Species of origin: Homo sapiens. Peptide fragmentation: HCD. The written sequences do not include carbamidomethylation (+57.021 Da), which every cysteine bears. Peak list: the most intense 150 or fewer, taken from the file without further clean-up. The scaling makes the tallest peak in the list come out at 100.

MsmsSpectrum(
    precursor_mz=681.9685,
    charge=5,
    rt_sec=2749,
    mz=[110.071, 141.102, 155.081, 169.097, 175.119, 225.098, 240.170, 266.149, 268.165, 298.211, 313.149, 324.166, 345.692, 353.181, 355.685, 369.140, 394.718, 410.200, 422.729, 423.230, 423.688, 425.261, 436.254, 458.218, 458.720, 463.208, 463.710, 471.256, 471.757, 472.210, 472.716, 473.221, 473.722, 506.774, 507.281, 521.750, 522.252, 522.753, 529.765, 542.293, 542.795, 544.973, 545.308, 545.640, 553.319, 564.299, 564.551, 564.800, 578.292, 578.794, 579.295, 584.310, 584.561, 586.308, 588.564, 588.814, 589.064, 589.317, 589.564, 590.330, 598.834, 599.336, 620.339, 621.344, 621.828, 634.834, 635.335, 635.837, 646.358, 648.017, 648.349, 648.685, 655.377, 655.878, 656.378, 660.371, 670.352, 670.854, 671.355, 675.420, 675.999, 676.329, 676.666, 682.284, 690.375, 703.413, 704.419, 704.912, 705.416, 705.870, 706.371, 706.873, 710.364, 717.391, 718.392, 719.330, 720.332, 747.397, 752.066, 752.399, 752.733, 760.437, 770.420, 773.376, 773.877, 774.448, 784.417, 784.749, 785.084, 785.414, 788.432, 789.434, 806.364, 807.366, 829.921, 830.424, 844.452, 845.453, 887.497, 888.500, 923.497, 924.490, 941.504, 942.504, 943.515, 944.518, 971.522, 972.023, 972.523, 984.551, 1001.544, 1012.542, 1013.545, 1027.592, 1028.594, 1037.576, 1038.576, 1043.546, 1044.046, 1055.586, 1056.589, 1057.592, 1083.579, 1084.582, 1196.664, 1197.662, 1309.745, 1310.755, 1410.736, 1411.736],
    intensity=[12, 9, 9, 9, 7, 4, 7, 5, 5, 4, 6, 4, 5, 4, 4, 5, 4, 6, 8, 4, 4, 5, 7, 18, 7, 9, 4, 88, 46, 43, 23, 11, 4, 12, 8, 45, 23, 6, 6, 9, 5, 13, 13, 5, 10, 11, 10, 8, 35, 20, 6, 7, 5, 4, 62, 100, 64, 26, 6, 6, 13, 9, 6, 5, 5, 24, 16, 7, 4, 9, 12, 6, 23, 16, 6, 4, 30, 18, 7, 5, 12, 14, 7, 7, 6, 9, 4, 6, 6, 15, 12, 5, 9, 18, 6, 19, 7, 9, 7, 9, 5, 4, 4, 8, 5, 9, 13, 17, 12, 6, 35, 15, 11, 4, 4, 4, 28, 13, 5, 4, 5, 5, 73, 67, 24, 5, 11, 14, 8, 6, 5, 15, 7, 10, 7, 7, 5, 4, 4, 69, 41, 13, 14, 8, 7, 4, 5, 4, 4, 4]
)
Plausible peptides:
- APPSPPLGAPGLPPAGSPPDSHVLLAAPPGHQLHR - high
Mods: none
Precursor error: -1.3 ppm
Matched intensity: 53%
Source protein: Alpha-2-HS-glycoprotein (AHSG, P02765)
Protein's organism: Homo sapiens
Neutral mass: 3404.806 Da
Peak assignments: immonium H at 110.071; a2 at 141.102; internal-PG at 155.081; b2 at 169.097; y1 at 175.119; internal-SH at 225.098; b3 at 266.149; internal-PLG at 268.165; internal-LLA at 298.211; internal-PAGS at 313.149; internal-SHV at 324.166; y5++ at 345.692; b4 at 353.181; internal-PPAGS at 410.200; y7++ at 422.729; y7++ 13C at 423.230; y3 at 425.261; internal-PPLGA at 436.254; y8++ at 471.256; y8++ 13C at 471.757; y9++ at 506.774; y10++ at 542.293; y10++ 13C at 542.795; y15+++ at 544.973; y15+++ 13C at 545.308; y15+++ 13C2 at 545.640; y4 at 553.319; y11++ at 598.834; y11++ 13C at 599.336; y18+++ at 648.017; y33^5 at 648.349; y12++ at 655.377; y12++ 13C at 655.878; y12++ 13C2 at 656.378; b7 at 660.371; y5 at 690.375; y13++ at 704.912; y13++ 13C at 705.416; b8 at 717.391; b8 13C at 718.392; y6 at 747.397; y22+++ at 752.066; y22+++ 13C at 752.399; y22+++ 13C2 at 752.733; a9 at 760.437; b9-H2O at 770.420; y23+++ at 784.417; y23+++ 13C at 784.749; y23+++ 13C2 at 785.084; y23+++ 13C3 at 785.414; b9 at 788.432; b9 13C at 789.434; y7 at 844.452; y7 13C at 845.453; y8 at 941.504; y8 13C at 942.504; y8 13C2 at 943.515; y8 13C3 at 944.518; y18++ at 971.522; y18++ 13C at 972.023; y18++ 13C2 at 972.523; y9 at 1012.542; y9 13C at 1013.545; a12 at 1027.592; a12 13C at 1028.594; b12-H2O at 1037.576; b12-H2O 13C at 1038.576; y20++ at 1043.546; y20++ 13C at 1044.046; b12 at 1055.586; b12 13C at 1056.589; b12 13C2 at 1057.592; y10 at 1083.579; y10 13C at 1084.582; y11 at 1196.664; y11 13C at 1197.662; y12 at 1309.745; y12 13C at 1310.755